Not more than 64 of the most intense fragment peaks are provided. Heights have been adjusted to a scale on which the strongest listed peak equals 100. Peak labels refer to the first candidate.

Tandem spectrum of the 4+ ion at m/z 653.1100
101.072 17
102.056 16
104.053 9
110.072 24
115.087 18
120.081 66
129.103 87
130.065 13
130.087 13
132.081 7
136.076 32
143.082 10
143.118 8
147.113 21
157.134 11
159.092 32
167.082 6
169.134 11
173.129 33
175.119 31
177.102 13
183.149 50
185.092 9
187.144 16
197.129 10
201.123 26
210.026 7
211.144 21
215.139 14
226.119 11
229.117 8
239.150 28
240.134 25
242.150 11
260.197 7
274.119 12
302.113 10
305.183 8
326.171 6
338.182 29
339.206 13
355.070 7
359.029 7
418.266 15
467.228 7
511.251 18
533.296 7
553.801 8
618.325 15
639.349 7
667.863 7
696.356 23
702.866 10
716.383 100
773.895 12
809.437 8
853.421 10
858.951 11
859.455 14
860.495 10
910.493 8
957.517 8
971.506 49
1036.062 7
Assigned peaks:
y1	175.119
y2	338.182
y3	467.228
y8++	553.801
y9++	618.325
y10++	667.863
y11++	716.383
y12++	773.895
y14++	858.951
y16++	971.506
b2	201.123
a2	173.129
internal LDP	326.171
internal PIQ	339.206
internal PQGLD	511.251
imm. Q	101.072
imm. E	102.056
imm. Y	136.076
y14++ isotope	859.455
Leading candidate: ISPIQKPQGLDPVEILQEREYR isolated at M+1 (0.90)
Molecular formula: C116H190N32O36
Calculated monoisotopic mass: 2607.4021 Da
Protein match: SWI/SNF-related matrix-associated actin-dependent regulator of chromatin subfamily A member 2 (SMARCA2, P51531)
Location: 328-349
Measured neutral mass: 2608.411 Da (M+1 peak)

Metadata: This one is from Homo sapiens. Recorded for this sample: material: peripheral blood mononuclear cells; treatment: inflammatory stimulation plus dexamethasone; extract: nuclear proteins; method: Q Exactive LC-MS/MS. Enzyme used for proteolysis: trypsin. Acquired with HCD fragmentation.